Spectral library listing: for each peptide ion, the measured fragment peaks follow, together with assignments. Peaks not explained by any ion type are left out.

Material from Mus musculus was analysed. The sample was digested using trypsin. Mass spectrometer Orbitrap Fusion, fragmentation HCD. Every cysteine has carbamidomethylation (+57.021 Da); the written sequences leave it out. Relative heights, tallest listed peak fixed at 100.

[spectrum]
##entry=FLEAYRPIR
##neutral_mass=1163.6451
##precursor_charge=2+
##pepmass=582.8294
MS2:
112.09 : 6 [immonium R-NH3]
120.08 : 68 [immonium F]
136.08 : 25 [immonium Y]
158.09 : 25 [y1-NH3]
175.12 : 62 [y1]
183.15 : 8 [internal PI-CO]
211.14 : 7 [internal PI]
215.14 : 18 [internal LE-CO]
233.16 : 84 [a2]
243.13 : 10 [internal LE]
261.16 : 40 [b2]
385.25 : 29 [y3]
388.23 : 35 [y6^2+]
390.20 : 12 [b3]
452.75 : 10 [y7^2+]
509.30 : 20 [y8^2+]
524.33 : 10 [y4-NH3]
573.82 : 6 [precursor-H2O^2+]
574.32 : 10 [precursor-NH3^2+]
687.39 : 29 [y5-NH3]
752.41 : 6 [a6]
758.43 : 43 [y6-NH3]
775.46 : 10 [y6]
780.40 : 15 [b6]
887.47 : 100 [y7-NH3]
904.50 : 27 [y7]
962.54 : 41 [a8]
990.54 : 28 [b8]
1000.56 : 23 [y8-NH3]
Chance of being right: 98%

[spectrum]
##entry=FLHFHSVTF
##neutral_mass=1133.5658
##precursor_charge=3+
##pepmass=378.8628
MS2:
110.07 : 11 [immonium H]
120.08 : 100 [immonium F]
166.09 : 19 [y1]
225.10 : 2 [internal HS]
233.16 : 10 [a2]
251.15 : 3 [internal LH]
257.14 : 3 [internal HF-CO]
261.16 : 2 [b2]
267.13 : 1 [y2]
285.13 : 10 [internal HF]
341.68 : 6 [b5^2+]
354.16 : 2 [internal FHS-H2O]
372.16 : 3 [internal FHS]
376.19 : 5 [b6-H2O^2+]
385.19 : 4 [b6^2+]
398.22 : 10 [b3]
422.19 : 3 [internal HFH]
509.22 : 3 [internal HFHS]
517.29 : 1 [a4]
535.28 : 2 [internal LHFH]
545.29 : 3 [b4]
590.29 : 1 [y5]
654.35 : 3 [a5]
682.35 : 3 [b5]
751.37 : 4 [b6-H2O]
769.38 : 3 [b6]
Chance of being right: 99%

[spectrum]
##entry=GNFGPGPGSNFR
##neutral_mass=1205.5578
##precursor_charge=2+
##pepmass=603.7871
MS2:
120.08 : 29 [immonium F]
127.09 : 8 [internal GP-CO]
155.04 : 6 [b2-NH3]
155.08 : 11 [internal GP]
172.07 : 24 [b2]
175.12 : 6 [y1]
212.10 : 3 [internal GPG]
262.12 : 3 [internal NF]
301.13 : 3 [b3-H2O]
302.11 : 7 [b3-NH3]
319.14 : 7 [b3]
339.17 : 20 [y6^2+]
359.13 : 7 [b4-NH3]
367.68 : 6 [y7^2+]
376.16 : 4 [b4]
416.21 : 39 [y8^2+]
435.71 : 5 [y9-H2O^2+]
444.72 : 12 [y9^2+]
512.23 : 3 [b6-H2O]
513.21 : 6 [b6-NH3]
523.26 : 5 [y4]
580.28 : 11 [y5]
660.31 : 3 [y6-NH3]
677.34 : 52 [y6]
734.36 : 50 [y7]
813.40 : 4 [y8-H2O]
814.39 : 5 [y8-NH3]
831.41 : 100 [y8]
871.41 : 4 [y9-NH3]
888.43 : 62 [y9]
1035.49 : 9 [y10]
Chance of being right: 99%